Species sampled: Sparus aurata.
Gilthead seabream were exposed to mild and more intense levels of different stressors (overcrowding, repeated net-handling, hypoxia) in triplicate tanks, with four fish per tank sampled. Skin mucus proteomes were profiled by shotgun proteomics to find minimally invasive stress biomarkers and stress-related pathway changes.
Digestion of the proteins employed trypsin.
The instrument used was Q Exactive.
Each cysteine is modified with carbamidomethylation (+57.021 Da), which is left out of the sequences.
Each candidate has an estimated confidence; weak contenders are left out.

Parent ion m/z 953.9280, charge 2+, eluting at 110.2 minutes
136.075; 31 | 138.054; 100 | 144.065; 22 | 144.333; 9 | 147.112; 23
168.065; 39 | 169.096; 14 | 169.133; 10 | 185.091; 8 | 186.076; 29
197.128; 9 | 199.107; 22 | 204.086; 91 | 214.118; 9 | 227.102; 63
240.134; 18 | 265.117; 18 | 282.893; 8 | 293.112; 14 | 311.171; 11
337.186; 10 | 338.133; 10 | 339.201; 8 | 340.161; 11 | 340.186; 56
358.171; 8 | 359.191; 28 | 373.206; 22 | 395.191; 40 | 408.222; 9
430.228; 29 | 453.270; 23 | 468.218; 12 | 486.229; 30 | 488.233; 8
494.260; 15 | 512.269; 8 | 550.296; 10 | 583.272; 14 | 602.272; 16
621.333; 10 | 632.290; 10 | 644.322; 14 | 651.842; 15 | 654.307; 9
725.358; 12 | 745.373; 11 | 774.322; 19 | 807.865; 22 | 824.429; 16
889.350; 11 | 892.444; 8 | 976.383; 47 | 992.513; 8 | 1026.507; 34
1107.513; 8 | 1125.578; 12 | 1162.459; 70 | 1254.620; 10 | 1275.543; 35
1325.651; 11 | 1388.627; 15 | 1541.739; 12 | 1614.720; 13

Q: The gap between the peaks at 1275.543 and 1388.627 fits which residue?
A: That is a gap of 113.084, so it matches leucine or isoleucine (L/I) (residue mass 113.084).

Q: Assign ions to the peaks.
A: 147.112 y1, 359.191 y3, 430.228 y4, 602.272 y6, 774.322 y8, 889.350 y9, 976.383 y10, 1162.459 y11, 1275.543 y12, 1388.627 y13, 1614.720 y15, 807.865 y15^2, 293.112 b2, 632.290 b5, 745.373 b6, 265.117 a2, 340.186 internal PEL, 453.270 internal PELL, 136.075 imm. Y

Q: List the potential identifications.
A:
1. YEPELLWSDGDGDAPDK (90%)

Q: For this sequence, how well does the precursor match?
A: A theoretical m/z of 953.9207 puts the error at +7.6 ppm.

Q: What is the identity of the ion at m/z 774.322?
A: That peak, m/z 774.322, is y8: the last 8 residues (GDGDAPDK), charge 1+.

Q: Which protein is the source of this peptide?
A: Alpha-L-fucosidase (FUCA2, A0A671WFC5), residues 212 to 228.

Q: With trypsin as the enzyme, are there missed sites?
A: None present.